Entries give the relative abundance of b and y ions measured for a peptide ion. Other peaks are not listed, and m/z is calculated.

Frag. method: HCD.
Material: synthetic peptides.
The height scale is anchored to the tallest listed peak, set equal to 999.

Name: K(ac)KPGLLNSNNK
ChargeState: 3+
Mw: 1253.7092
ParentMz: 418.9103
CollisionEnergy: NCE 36
masses: [147.11, 261.16, 283.69, 299.21, 375.20, 396.26, 453.28, 462.23, 566.37, 576.27, 689.36, 859.46]
heights: [200, 549, 30, 340, 330, 789, 250, 719, 410, 999, 210, 20]
assignment: ["y1", "y2", "b5(2+)", "b2", "y3", "b3", "b4", "y4", "b5", "y5", "y6", "y8"]

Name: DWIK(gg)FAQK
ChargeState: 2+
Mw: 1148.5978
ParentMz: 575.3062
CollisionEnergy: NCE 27
masses: [147.11, 275.17, 302.11, 346.21, 415.20, 424.75, 493.28, 517.79, 657.34, 735.41, 804.40, 848.50, 875.44, 1003.50]
heights: [170, 90, 949, 150, 120, 310, 400, 150, 60, 999, 30, 879, 50, 60]
assignment: ["y1", "y2", "b2", "y3", "b3", "y6(2+)", "y4", "y7(2+)", "b4", "y5", "b5", "y6", "b6", "b7"]

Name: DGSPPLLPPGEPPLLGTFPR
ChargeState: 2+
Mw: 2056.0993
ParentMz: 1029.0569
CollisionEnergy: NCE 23
masses: [567.28, 577.31, 680.36, 689.38, 745.92, 777.41, 899.52, 997.58, 1060.53, 1280.70, 1377.75, 1490.84]
heights: [50, 20, 999, 430, 30, 40, 370, 90, 40, 30, 529, 10]
assignment: ["b6", "y5", "b7", "y13(2+)", "y14(2+)", "b8", "y17(2+)", "y9", "b11", "y12", "y13", "y14"]

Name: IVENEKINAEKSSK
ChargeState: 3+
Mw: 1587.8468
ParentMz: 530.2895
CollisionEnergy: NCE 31
masses: [147.11, 213.16, 234.14, 321.18, 325.18, 342.20, 382.20, 449.27, 578.31, 624.33, 649.35, 688.85, 713.38, 738.39, 763.39, 876.48]
heights: [40, 310, 40, 100, 10, 30, 30, 60, 60, 200, 90, 999, 40, 689, 240, 150]
assignment: ["y1", "b2", "y2", "y3", "y6(2+)", "b3", "y7(2+)", "y4", "y5", "y11(2+)", "y6", "y12(2+)", "b6", "y13(2+)", "y7", "y8"]

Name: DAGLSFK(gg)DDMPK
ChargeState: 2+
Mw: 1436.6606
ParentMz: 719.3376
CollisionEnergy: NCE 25
masses: [147.11, 187.07, 244.09, 244.17, 357.18, 375.21, 444.21, 490.23, 497.74, 532.24, 541.25, 591.28, 597.79, 605.26, 626.31, 661.82, 833.42, 847.40, 948.44, 994.47, 1063.47, 1081.50, 1194.51, 1251.60]
heights: [30, 80, 500, 340, 170, 100, 100, 100, 40, 10, 180, 30, 150, 160, 400, 100, 50, 260, 50, 370, 110, 999, 170, 80]
assignment: ["y1", "b2", "b3", "y2", "b4", "y3", "b5", "y4", "y7(2+)", "b9(2+)", "y8(2+)", "b6", "y9(2+)", "y5", "y10(2+)", "y11(2+)", "b7", "y6", "b8", "y7", "b9", "y8", "b10", "y10"]

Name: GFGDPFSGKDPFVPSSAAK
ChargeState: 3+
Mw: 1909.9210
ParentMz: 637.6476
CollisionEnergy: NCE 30
masses: [147.11, 205.10, 218.15, 262.12, 280.66, 289.19, 376.22, 377.15, 452.25, 553.25, 560.30, 573.81, 602.32, 621.27, 626.79, 645.84, 659.37, 708.30, 719.37, 767.90, 806.44, 825.41, 853.92, 893.42, 903.49, 1008.44, 1018.52, 1203.64, 1252.56, 1290.67]
heights: [130, 270, 40, 130, 160, 20, 40, 150, 60, 30, 999, 20, 40, 20, 30, 150, 140, 20, 90, 919, 50, 60, 380, 20, 270, 70, 90, 30, 60, 40]
assignment: ["y1", "b2", "y2", "b3", "y6(2+)", "y3", "y4", "b4", "y9(2+)", "b11(2+)", "y6", "y11(2+)", "y12(2+)", "b6", "b12(2+)", "y13(2+)", "y7", "b7", "y14(2+)", "y15(2+)", "y8", "y16(2+)", "y17(2+)", "b9", "y9", "b10", "y10", "y12", "b12", "y13"]